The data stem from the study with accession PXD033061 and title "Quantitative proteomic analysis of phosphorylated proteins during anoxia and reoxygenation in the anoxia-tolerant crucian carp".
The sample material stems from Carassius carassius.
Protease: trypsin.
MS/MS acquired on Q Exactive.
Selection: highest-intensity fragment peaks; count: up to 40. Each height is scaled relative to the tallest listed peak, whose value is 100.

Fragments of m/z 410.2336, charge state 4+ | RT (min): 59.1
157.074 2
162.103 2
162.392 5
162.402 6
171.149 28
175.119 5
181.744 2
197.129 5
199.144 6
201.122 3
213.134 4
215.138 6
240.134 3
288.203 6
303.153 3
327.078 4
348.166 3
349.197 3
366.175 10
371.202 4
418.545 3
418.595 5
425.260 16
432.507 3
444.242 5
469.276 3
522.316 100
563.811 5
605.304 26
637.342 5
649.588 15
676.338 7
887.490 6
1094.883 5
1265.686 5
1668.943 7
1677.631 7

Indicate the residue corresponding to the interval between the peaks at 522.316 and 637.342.
The spacing of 115.026 matches aspartate (D), whose residue mass is 115.027.

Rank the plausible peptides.
VVEIAPAAHLDPHLR
Match probability: 99%

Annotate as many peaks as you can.
a2 = 171.149, y1 = 175.119, b2 = 199.144, y3^2 = 213.134, int. APA = 240.134, y2 = 288.203, int. HLD = 366.175, y3 = 425.260, y7^2 = 444.242, y4 = 522.316, y10^2 = 563.811, int. PAAHLD = 605.304, y5 = 637.342, y7 = 887.490